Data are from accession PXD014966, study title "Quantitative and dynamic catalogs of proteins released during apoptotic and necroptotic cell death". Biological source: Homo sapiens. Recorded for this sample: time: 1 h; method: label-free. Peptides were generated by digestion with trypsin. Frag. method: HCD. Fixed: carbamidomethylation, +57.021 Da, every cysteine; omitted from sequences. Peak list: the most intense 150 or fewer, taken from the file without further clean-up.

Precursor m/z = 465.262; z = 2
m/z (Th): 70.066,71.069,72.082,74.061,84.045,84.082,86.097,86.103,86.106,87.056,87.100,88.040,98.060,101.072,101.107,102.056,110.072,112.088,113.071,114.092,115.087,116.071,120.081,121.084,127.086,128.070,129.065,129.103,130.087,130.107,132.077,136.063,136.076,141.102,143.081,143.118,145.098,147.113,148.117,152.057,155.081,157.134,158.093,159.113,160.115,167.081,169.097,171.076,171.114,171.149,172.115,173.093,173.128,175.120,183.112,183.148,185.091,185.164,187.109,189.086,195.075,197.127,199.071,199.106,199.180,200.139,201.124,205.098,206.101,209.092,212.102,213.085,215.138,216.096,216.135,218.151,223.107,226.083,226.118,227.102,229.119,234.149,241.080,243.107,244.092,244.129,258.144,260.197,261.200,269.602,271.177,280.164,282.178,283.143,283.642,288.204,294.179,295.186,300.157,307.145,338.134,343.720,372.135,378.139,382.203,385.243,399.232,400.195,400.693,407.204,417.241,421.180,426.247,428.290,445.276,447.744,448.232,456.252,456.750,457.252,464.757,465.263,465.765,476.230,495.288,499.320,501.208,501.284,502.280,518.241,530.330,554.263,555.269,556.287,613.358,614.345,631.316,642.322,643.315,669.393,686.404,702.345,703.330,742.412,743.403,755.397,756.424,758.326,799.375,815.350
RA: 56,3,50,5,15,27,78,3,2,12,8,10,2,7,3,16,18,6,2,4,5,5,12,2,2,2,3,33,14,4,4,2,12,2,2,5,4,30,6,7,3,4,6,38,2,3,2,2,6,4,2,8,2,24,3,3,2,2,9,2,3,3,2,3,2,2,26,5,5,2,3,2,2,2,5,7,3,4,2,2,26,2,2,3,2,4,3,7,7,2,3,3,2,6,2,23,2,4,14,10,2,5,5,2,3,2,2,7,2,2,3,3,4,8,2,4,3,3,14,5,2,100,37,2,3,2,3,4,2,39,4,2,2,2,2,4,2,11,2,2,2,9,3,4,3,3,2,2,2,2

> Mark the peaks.
p^2 at 465.26, immonium L/I at 86.10, p^2 M+1 at 465.77, y(1) at 175.12, y(2) at 288.20, immonium E at 102.06, immonium E-H2O at 84.05, p-NH3^2 at 456.75, a(1) at 87.06, b(5) at 642.32, b(3) at 400.20, immonium R-NH3 at 112.09, y(1)-NH3 at 158.09, p-NH3^2 M+1 at 457.25, y(5)^2 at 343.72, b(2)-H2O at 226.08, y(4) at 530.33, y(2)-NH3 at 271.18, y(3) at 417.24, p-H2O^2 at 456.25, b(6) at 755.40, a(2) at 216.10, b(2) at 244.09, y(3)-H2O at 399.23

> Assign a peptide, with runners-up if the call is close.
NERLELR (prob. 90%)

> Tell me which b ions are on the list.
b2, b3, b5 and b6.